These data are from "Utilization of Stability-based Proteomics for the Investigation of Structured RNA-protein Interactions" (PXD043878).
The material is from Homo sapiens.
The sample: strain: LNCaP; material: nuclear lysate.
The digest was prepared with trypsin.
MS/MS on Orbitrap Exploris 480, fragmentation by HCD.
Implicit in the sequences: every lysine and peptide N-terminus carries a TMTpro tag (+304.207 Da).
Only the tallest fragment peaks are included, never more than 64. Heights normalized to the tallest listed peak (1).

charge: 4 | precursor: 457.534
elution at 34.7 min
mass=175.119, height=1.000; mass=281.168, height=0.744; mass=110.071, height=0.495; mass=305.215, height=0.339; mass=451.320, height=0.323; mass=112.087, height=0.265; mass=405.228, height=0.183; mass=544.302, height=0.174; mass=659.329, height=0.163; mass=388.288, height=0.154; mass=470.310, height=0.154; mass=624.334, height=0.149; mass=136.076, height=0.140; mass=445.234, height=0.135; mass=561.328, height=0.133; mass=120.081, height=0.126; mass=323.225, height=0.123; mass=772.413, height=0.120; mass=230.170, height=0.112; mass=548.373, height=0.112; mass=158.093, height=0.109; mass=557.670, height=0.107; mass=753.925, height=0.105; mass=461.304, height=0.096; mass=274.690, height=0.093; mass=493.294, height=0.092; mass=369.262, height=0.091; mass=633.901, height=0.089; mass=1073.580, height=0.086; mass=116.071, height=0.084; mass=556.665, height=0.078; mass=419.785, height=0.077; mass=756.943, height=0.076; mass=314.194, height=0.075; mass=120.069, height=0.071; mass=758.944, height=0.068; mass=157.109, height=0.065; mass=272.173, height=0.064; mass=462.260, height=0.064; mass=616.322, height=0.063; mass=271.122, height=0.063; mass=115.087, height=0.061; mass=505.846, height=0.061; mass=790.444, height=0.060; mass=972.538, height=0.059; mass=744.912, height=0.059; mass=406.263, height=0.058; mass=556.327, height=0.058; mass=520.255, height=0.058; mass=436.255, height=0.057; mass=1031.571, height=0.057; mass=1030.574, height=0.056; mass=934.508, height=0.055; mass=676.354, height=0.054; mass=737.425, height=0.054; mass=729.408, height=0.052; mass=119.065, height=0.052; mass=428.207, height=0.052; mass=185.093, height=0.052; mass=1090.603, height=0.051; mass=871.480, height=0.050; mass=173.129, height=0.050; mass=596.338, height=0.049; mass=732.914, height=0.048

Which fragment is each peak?
175.119: y1 +R
462.260: y3 +MR
561.328: y4 +V
281.168: y4++
676.354: y5 +D
1090.603: y9
369.262: b1++ +K
419.785: b2++ +T
470.310: b3++ +T
633.901: b6++ +VLD
157.109: y1-H2O
158.093: y1-NH3
314.194: y2-NH3
445.234: y3-NH3
544.302: y4-NH3
659.329: y5-NH3
772.413: y6-NH3
871.480: y7-NH3
972.538: y8-NH3
1073.580: y9-NH3
461.304: b3-H2O++
112.087: immonium R-NH3
305.215: intact tag

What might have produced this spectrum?
KTTVLDVMRR
Match probability: 0.99

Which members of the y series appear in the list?
y1, y3, y4, y5 and y9.